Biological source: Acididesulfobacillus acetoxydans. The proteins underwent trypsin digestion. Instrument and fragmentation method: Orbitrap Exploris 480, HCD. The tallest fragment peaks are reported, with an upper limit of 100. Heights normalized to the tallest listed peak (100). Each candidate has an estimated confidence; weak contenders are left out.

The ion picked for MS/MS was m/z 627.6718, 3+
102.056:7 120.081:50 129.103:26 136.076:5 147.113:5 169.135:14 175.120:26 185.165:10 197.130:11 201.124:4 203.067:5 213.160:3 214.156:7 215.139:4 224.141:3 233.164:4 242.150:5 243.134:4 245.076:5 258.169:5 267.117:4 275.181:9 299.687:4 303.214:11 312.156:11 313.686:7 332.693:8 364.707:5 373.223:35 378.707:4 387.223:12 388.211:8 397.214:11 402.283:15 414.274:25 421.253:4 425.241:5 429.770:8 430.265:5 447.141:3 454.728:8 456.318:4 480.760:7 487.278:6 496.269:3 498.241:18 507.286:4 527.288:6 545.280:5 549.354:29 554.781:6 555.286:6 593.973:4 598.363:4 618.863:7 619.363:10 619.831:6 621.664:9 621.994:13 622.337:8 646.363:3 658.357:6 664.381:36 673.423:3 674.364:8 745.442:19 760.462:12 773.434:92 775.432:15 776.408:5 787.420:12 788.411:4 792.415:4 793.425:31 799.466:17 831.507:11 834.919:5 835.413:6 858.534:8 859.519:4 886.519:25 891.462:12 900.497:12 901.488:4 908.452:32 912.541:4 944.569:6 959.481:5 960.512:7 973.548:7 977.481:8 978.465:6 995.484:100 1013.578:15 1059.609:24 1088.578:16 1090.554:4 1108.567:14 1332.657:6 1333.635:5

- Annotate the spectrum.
  102.056,imm. E
120.081,imm. F
175.120,y1
185.165,a2
201.124,int(LS)
203.067,int(SD)
213.160,b2
245.076,int(DE)
275.181,y4^2
303.214,y2
313.686,b5^2
332.693,y5^2
378.707,b6-17^2
387.223,b6^2
388.211,y6-18^2
397.214,y6^2
402.283,y3
447.141,int(SDED)
454.728,y7^2
487.278,b8^2
498.241,y8^2
549.354,y4
554.781,y9^2
555.286,y9^2 M+1
621.664,precursor-18^3
621.994,precursor-17^3
646.363,y5-18
664.381,y5
745.442,a6
773.434,b6
793.425,y6
834.919,y13^2
835.413,y13^2 M+1
886.519,b7
891.462,y14^2
908.452,y7
973.548,b8
977.481,y8-18
978.465,y8-17
995.484,y8
1088.578,b9
1090.554,y9-18
1108.567,y9
1332.657,b11

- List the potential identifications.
  VLREQFLSDEDFVKR
Probability correct: 0.99
Other possibilities: none close

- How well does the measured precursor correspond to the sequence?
  Taking 627.6670 as the calculated m/z, the error equals +7.6 ppm.